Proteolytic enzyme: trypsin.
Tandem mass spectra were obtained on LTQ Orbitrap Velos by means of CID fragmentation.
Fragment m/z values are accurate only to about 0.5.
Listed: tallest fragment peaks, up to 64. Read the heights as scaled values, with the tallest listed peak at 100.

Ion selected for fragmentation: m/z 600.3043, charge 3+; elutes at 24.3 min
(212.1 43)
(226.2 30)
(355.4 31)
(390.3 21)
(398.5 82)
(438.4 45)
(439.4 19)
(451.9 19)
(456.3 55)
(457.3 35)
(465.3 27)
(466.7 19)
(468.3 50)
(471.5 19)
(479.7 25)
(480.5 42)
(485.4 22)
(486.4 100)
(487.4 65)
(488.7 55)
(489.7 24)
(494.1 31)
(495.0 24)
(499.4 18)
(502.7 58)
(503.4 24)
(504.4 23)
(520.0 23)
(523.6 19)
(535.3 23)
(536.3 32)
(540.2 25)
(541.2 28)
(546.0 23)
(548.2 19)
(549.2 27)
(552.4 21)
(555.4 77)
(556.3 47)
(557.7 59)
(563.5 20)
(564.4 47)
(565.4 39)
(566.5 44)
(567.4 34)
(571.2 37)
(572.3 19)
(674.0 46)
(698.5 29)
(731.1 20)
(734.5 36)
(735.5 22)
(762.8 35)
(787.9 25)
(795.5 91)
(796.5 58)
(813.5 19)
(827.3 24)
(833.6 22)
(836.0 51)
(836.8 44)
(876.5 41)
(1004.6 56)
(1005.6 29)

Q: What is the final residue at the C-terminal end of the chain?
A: K = lysine.

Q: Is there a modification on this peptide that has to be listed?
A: None to report.

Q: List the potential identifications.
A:
* KPNLHGYGHPNPPNEK: 99%

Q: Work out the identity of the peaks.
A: 226.2 [b2] | 390.3 [y3] | 466.7 [y8²⁺] | 502.7 [b9²⁺] | 674.0 [y12²⁺] | 698.5 [y6] | 762.8 [b14²⁺] | 787.9 [y14²⁺] | 795.5 [y7] | 796.5 [y7 isotope] | 827.3 [b15²⁺ or y15-H2O²⁺] | 836.0 [y15²⁺] | 1004.6 [b9] | 1005.6 [b9 isotope]

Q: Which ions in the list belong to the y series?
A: y3, y6, y7, y8, y12, y14 and y15.

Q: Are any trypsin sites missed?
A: None present.

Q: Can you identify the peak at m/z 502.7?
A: Ion: b9²⁺. m/z: 502.7. Corresponds to the first 9 residues (KPNLHGYGH), charge 2+.

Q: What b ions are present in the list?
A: b2, b9 and b14.